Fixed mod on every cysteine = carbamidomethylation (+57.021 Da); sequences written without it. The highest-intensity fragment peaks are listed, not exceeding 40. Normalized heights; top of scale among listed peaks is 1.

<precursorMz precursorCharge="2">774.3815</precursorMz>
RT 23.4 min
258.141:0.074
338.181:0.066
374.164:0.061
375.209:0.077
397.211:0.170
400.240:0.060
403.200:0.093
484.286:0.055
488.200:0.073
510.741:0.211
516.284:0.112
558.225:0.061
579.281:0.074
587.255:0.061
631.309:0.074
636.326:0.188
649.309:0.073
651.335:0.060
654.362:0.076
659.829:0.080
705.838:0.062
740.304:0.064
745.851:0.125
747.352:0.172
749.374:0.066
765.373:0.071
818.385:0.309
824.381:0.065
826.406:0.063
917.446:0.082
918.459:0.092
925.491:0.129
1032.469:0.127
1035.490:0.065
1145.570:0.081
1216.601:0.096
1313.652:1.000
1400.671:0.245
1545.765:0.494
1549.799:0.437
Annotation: y_6 747.352, y_7 818.385, y_8 917.446, y_9 1032.469, y_10 1145.570, y_11 1216.601, y_12 1313.652, y_13 1400.671, b_4 403.200, b_5 516.284, b_6 631.309, precursor-H2O^2+ 765.373, int. PALD 397.211
Suggested sequence: FSPALDVASDNHFK
Confidence: very strong, 99%
Chemical formula: C70H102N18O22 | Calculated monoisotopic mass: 1546.7416 Da | Matched intensity: 47% | Cleavages seen: 8 of 13 | From protein: Elongin-A (Eloa, Q8CB77) | Location: 308-321 | Protein's organism: Mus musculus | Neutral mass: 1546.748 Da

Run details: The sample comes from Mus musculus. Sample details: material: bone marrow myeloma cells; treatment: immunoprecipitation with anti-YBX1 antibody; extract: YBX1 immunoprecipitate, in-gel trypsin digest. Protease for the digest: trypsin. Instrument: Q Exactive HF, CID.